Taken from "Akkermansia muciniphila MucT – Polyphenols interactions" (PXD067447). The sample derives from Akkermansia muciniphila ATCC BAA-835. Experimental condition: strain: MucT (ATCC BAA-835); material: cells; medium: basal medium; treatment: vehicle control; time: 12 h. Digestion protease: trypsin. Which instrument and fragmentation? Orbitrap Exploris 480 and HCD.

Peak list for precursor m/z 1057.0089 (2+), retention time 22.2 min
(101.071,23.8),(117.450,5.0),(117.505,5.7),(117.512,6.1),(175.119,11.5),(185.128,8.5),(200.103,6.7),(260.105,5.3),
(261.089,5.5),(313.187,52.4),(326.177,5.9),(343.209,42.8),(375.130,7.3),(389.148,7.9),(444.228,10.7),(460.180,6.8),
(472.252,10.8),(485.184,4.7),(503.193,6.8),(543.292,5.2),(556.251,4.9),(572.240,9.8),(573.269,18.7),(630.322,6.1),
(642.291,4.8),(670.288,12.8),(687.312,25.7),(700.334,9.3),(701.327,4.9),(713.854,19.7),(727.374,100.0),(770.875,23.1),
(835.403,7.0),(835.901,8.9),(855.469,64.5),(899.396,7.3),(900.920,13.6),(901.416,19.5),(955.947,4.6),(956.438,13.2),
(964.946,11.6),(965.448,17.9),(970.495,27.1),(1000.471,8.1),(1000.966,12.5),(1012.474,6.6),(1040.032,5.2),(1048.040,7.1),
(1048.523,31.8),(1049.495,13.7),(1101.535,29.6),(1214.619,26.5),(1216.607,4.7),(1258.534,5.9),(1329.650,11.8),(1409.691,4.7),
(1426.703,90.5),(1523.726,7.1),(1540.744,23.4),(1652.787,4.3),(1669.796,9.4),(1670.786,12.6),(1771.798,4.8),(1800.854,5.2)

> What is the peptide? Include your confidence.
LAQMENPDLMDKPSAEPAR
ID confidence: very high, 99%

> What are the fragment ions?
| m/z | ion |
|---|---|
| 101.07 | Imm-Q |
| 175.12 | y1 |
| 185.13 | b2 |
| 200.10 | int AQ |
| 260.11 | int QM |
| 261.09 | int ME |
| 313.19 | b3 |
| 343.21 | y3 |
| 389.15 | int QME |
| 444.23 | b4 |
| 472.25 | y4 |
| 503.19 | int QMEN |
| 543.29 | y5 |
| 556.25 | b5-NH3 |
| 572.24 | int PDLMD |
| 573.27 | b5 |
| 630.32 | y6 |
| 670.29 | b6-NH3 |
| 687.31 | b6 |
| 700.33 | int PDLMDK |
| 713.85 | y13²⁺ |
| 727.37 | y7 |
| 770.88 | y14²⁺ |
| 835.40 | y15²⁺ |
| 835.90 | y15²⁺ isotope |
| 855.47 | y8 |
| 899.40 | b8 |
| 900.92 | y16²⁺ |
| 901.42 | y16²⁺ isotope |
| 955.95 | y17-H2O²⁺ |
| 956.44 | y17-NH3²⁺ |
| 964.95 | y17²⁺ |
| 965.45 | y17²⁺ isotope |
| 970.50 | y9 |
| 1000.47 | y18²⁺ |
| 1000.97 | y18²⁺ isotope |
| 1012.47 | b9 |
| 1101.54 | y10 |
| 1214.62 | y11 |
| 1258.53 | b11 |
| 1329.65 | y12 |
| 1426.70 | y13 |
| 1523.73 | y14-NH3 |
| 1540.74 | y14 |
| 1669.80 | y15 |
| 1670.79 | y15 isotope |

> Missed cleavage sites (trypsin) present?
Missed sites: 0.

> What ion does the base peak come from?
Peak at m/z 727.374, assigned y7: the last 7 residues (PSAEPAR), charge 1+.